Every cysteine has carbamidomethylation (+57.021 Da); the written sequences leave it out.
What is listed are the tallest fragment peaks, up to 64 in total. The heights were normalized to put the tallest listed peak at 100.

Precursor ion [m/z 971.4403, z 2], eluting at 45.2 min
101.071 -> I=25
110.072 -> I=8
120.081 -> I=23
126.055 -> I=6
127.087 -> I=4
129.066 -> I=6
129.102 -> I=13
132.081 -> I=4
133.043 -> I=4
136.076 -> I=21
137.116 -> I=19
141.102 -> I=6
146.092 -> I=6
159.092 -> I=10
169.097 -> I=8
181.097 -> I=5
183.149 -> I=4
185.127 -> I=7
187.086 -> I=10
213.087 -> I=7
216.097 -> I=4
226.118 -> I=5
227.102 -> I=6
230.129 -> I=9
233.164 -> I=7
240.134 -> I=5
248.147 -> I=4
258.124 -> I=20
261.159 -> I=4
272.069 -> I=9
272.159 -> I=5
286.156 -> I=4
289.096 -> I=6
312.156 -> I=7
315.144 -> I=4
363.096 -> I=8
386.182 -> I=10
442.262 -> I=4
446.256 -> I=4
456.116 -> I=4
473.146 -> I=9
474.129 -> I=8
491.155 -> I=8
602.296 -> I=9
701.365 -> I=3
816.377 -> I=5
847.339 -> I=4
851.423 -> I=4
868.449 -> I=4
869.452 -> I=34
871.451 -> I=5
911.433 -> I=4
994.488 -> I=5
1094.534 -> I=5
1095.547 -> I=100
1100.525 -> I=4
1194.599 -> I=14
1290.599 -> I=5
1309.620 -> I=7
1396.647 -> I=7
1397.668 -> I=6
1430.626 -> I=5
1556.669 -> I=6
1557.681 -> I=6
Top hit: AWQCSDVPEPAVCGISR[+10.0083] - firm
Modifications: a heavy SILAC label on R17 | Molecular formula: C75[13C]6H126N20[15N]4O27S2 | Calculated mass: 1940.8748 Da | Mass error: -4.5 ppm | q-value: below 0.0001 | From protein: N-acetyltransferase ESCO2 (ESCO2, Q56NI9) | Measured neutral mass: 1940.866 Da | Order not fixed by the main ion series: A1-W2, C4-V7, P8-E9, P10-A11, G14-I15
Peak identities: [(185.127, "y1"), (272.159, "y2"), (442.262, "y4"), (602.296, "y5"), (701.365, "y6"), (869.452, "y8"), (1095.547, "y10"), (258.124, "b2"), (386.182, "b3"), (847.339, "b7"), (230.129, "a2"), (312.156, "int. DVP"), (363.096, "int. CSD"), (491.155, "int. QCSD"), (101.071, "imm. Q"), (133.043, "imm. C(cam)"), (159.092, "imm. W")]

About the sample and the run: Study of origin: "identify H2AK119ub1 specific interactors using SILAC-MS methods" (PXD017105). Sample organism: Homo sapiens. The sample: strain: HEK293T; material: nuclear extract pull-down; extract: mononucleosome pull-down, in-gel digest; bait: H2AK119ub1 mononucleosome and unmodified H2A mononucleosome mixed. The protein sample was treated with trypsin for digestion. Fragmentation: HCD; instrument: Q Exactive.